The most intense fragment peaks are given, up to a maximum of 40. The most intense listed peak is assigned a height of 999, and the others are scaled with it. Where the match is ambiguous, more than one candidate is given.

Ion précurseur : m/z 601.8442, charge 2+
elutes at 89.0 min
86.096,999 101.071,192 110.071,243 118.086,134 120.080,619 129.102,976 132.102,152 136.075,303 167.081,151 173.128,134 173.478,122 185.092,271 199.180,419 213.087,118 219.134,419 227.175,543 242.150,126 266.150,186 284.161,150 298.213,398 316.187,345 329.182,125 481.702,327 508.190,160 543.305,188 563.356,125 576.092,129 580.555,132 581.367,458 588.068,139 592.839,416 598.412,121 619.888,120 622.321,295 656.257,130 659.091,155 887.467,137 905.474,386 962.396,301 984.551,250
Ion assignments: imm(L/I) = 86.096, imm(Q) = 101.071, y1 = 118.086, imm(F) = 120.080, internal PS-H2O = 167.081, internal PS = 185.092, a2 = 199.180, y2 = 219.134, b2 = 227.175, internal PSV-H2O = 266.150, internal PSV = 284.161, b3 = 298.213, y3-H2O = 329.182, b6-H2O = 563.356, b6 = 581.367, p-H2O++ = 592.839, y5 = 622.321, y8-H2O = 887.467, y8 = 905.474, b9 = 984.551
Top hit: LLAPSVFQQTV
Confidence: 0.99
Monoisotopic mass: 1201.6707 Da
Mass error: +2.6 ppm
Cleavages seen: 5 of 10
Protein's organism: Homo sapiens
Stretches of unproven order: P4-V6, F7-Q9

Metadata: The biological source of the sample is Homo sapiens. No digest: the peptides were measured without adding a protease. The spectra come from Orbitrap Fusion, and fragmentation was by HCD.